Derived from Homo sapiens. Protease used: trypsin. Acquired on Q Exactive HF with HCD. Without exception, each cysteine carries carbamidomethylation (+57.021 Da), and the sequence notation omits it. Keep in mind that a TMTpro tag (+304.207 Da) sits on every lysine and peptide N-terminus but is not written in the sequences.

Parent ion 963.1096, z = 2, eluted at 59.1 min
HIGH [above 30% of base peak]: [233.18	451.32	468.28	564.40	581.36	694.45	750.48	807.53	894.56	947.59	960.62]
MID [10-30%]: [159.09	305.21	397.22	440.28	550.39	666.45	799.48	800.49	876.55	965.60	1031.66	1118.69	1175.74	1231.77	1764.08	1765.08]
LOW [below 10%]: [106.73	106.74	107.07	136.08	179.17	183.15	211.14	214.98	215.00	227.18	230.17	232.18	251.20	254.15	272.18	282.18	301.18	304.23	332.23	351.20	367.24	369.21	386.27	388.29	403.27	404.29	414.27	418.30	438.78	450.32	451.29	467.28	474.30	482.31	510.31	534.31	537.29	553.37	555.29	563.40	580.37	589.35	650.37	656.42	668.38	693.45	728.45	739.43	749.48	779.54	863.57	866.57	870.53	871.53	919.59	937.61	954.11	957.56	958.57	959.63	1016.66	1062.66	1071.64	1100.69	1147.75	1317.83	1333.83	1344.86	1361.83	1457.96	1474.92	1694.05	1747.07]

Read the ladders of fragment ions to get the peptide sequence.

The 2+ precursor at m/z 963.1096 corresponds to a neutral mass of 1924.205 Da.

y ladder, read from the C-terminal end, beginning with water plus a proton (19.018):
y1 451.32: +432.30 = K(+304.21)
y2 564.40: +113.08 = L/I
y3 750.48: +186.08 = W
y4 863.57: +113.09 = L/I
y5 960.62: +97.05 = P
y6 1031.66: +71.04 = A
y7 1118.69: +87.03 = S
y8 1231.77: +113.08 = L/I
y9 1344.86: +113.09 = L/I
y10 1457.96: +113.10 = L/I
Subtract the last y ion from the whole peptide (MH+): 467.25 = Y with the terminal +304.21

b series | from N-terminus | start H+ (1.007):
b1 468.28: +467.27 = Y with the terminal +304.21
b2 581.36: +113.08 = L/I
b3 694.45: +113.09 = L/I
b4 807.53: +113.08 = L/I
b5 894.56: +87.03 = S
b6 965.60: +71.04 = A
b7 1062.66: +97.06 = P
b8 1175.74: +113.08 = L/I
b9 1361.83: +186.09 = W
From the last b ion up to MH+ less water: 545.37 = a gap that could be K(+304.21) + L/I

Peptide match YLLISAPLWIK; calc. mass 1924.205 Da. These steps cannot tell L from I.

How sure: 99%
Peaks accounted for: 451.32 is y1 +K | 564.40 is y2 +I | 750.48 is y3 +W | 863.57 is y4 +L | 960.62 is y5 +P | 1031.66 is y6 +A | 1118.69 is y7 +S | 1231.77 is y8 +I | 1344.86 is y9 +L | 1457.96 is y10 +L | 468.28 is b1 +Y | 581.36 is b2 +L | 694.45 is b3 +L | 807.53 is b4 +I | 894.56 is b5 +S | 965.60 is b6 +A | 1062.66 is b7 +P | 1175.74 is b8 +L | 1361.83 is b9 +W | 1100.69 is y7-H2O | 876.55 is b5-H2O | 947.59 is b6-H2O | 440.28 is a1 | 553.37 is a2 | 666.45 is a3 | 779.54 is a4 | 866.57 is a5 | 1147.75 is a8 | 954.11 is parent-H2O(2+) | 183.15 is int. PL-CO | 211.14 is int. PL | 227.18 is int. LL | 282.18 is int. APL | 369.21 is int. ISAP | 397.22 is int. PLW | 510.31 is int. PLWI | 136.08 is Y immonium | 159.09 is W immonium | 305.21 is cleaved tag